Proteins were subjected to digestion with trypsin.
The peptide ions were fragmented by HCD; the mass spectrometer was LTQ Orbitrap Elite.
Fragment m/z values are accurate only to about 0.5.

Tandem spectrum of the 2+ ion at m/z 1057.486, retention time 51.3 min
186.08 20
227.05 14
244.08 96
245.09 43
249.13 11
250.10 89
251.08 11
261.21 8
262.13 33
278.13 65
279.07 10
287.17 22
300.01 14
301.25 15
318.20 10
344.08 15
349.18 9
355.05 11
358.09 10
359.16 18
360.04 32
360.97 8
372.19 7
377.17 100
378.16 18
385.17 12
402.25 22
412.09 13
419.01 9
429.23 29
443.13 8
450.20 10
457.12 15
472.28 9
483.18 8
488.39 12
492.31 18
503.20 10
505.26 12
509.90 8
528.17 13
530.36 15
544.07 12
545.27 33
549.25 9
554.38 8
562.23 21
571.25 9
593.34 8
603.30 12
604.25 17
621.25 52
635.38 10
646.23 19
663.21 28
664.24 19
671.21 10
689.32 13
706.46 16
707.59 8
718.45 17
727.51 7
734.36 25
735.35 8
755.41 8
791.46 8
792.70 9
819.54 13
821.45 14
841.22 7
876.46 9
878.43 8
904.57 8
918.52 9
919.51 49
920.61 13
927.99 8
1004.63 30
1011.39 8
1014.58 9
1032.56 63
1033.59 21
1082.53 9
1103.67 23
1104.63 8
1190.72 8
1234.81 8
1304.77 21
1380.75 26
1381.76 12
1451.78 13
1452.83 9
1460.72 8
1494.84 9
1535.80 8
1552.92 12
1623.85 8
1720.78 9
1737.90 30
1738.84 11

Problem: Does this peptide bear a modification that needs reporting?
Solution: No, none.

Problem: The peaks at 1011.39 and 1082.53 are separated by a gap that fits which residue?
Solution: The observed gap, 71.14, agrees with the residue mass of alanine (A), 71.04.

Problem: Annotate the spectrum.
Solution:
| m/z | ion |
|---|---|
| 262.13 | y2+ +QD |
| 505.26 | y4+ +QD |
| 562.23 | y5+ +G |
| 663.21 | y6+ +T |
| 1011.39 | y9+ +SNF |
| 1082.53 | y10+ +A |
| 1380.75 | y13+ +KGI |
| 278.13 | b2+ +NY |
| 492.31 | b4+ +VD |
| 621.25 | b5+ +E |
| 734.36 | b6+ +I |
| 919.51 | b8+ +KG |
| 1032.56 | b9+ +I |
| 1103.67 | b10+ +A |
| 1190.72 | b11+ +S |
| 1304.77 | b12+ +N |
| 1451.78 | b13+ +F |
| 1552.92 | b14+ +T |
| 244.08 | y2-H2O+ |
| 646.23 | y6-NH3+ |
| 261.21 | b2-NH3+ |
| 603.30 | b5-H2O+ |
| 604.25 | b5-NH3+ |
| 1014.58 | b9-H2O+ |
| 1535.80 | b14-NH3+ |
| 250.10 | a2+ |
| 349.18 | a3+ |
| 593.34 | a5+ |
| 706.46 | a6+ |
| 359.16 | b3-H2O+ or y3-H2O+ |
| 360.04 | b3-NH3+ or y3-NH3+ |
| 377.17 | y3+ or b3+ |
| 1720.78 | y16-NH3+ or b16-NH3+ |
| 1737.90 | b16+ or y16+ |
| 735.35 | b6+ 13C |
| 920.61 | b8+ 13C |
| 1033.59 | b9+ 13C |
| 1104.63 | b10+ 13C |
| 1381.76 | y13+ 13C |
| 1452.83 | b13+ 13C |

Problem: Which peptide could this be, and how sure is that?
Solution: NYVDEIKGIASNFTGQDQD
Probability correct: 99%

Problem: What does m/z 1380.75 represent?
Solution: The ion y13+ gives the peak at m/z 1380.75; it corresponds to the last 13 residues (KGIASNFTGQDQD), charge 1+.

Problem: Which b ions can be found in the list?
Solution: b2, b4, b5, b6, b8, b9, b10, b11, b12, b13 and b14.

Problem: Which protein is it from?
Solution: Peptidase C45 acyl-coenzyme A:6-aminopenicillanic acid acyl-transferase (Ccel_3232, B8I0W6, Ruminiclostridium cellulolyticum), residues 107 to 125.

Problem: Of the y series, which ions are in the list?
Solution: y2, y4, y5, y6, y9, y10 and y13.